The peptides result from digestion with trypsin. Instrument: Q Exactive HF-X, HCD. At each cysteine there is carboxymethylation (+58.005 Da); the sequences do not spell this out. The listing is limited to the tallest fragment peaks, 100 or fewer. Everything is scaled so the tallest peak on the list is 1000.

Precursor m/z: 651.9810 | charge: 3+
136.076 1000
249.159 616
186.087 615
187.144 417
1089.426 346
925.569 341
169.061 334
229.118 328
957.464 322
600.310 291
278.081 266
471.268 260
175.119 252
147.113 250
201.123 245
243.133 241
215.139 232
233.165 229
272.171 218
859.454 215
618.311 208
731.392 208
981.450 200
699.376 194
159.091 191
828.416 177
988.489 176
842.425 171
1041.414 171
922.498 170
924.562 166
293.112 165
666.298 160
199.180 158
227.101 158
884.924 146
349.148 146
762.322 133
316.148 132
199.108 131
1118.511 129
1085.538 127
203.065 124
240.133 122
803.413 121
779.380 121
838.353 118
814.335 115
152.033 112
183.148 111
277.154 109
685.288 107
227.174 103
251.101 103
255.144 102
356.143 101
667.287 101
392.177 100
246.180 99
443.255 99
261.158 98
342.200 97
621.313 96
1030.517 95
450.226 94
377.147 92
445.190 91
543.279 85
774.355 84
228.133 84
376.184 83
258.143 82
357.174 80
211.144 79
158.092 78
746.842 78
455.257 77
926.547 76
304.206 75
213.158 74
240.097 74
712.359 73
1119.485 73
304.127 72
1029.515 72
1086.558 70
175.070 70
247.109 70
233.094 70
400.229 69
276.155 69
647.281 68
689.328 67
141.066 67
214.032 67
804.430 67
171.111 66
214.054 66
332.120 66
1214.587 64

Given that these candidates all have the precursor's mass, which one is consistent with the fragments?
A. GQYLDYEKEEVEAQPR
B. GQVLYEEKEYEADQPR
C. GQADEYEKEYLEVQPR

Selected: A, GQYLDYEKEEVEAQPR. Per candidate, the matched b and y ions number 16 for A, 5 for B and 5 for C.

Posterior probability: 99%
Fragment matches: immonium Y 136.076 | a2 158.092 | b2-NH3 169.061 | y1 175.119 | b2 186.087 | y2-NH3 255.144 | y2 272.171 | b3-NH3 332.120 | b3 349.148 | int(YLD) 392.177 | y3 400.229 | y4 471.268 | y9^2 543.279 | y5 600.310 | y11^2 689.328 | y6 699.376 | y12^2 746.842 | y7 828.416 | y14^2 884.924 | y8 957.464 | y9 1085.538 | y10 1214.587